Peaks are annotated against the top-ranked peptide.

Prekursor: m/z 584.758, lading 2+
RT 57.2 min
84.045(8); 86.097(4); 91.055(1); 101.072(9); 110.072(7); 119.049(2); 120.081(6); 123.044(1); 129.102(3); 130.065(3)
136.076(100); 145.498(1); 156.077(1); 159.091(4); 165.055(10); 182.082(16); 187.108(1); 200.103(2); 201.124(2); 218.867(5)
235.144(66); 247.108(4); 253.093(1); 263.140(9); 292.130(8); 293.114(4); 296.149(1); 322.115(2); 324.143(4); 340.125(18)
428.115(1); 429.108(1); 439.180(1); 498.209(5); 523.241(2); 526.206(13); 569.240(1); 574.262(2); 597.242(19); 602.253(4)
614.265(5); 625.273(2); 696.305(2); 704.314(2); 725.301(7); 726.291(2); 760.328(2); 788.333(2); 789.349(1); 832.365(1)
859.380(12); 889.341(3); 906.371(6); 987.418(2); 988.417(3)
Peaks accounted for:
- 84.045: imm. Q-NH3
- 101.072: imm. Q
- 110.072: imm. H
- 136.076: imm. Y
- 159.091: imm. W
- 182.082: y1
- 187.108: int. VS
- 200.103: int. AQ
- 235.144: a2
- 253.093: int. DH
- 263.140: b2
- 292.130: y2-H2O
- 293.114: y2-NH3
- 296.149: int. HW-CO
- 322.115: int. SDH-H2O
- 324.143: int. HW
- 340.125: int. SDH
- 523.241: int. HWAQ
- 526.206: int. SDHW
- 574.262: a5
- 602.253: b5
- 704.314: y5
- 788.333: b6
- 859.380: b7
- 889.341: y7-NH3
- 906.371: y7
- 987.418: b8
- 988.417: y8-NH3
Best candidate: YVSDHWAQY
Match confidence: 0.99
Close rivals: none close
Elemental formula: C55H69N13O16; Calculated mass: 1167.4985 Da; Share of listed intensity explained: 77%; Backbone bonds with an ion: 6 of 8; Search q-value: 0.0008; Species: Homo sapiens; Precursor neutral mass: 1167.501 Da; Residues whose order the peaks leave open: Y1-V2, S3-D4

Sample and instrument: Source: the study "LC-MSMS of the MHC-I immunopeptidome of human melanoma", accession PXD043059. The sample material stems from Homo sapiens. Conditions of this sample: extract: MHC class I immunoprecipitated peptides. The workflow contained no protease digestion step. Measured on orbitrap.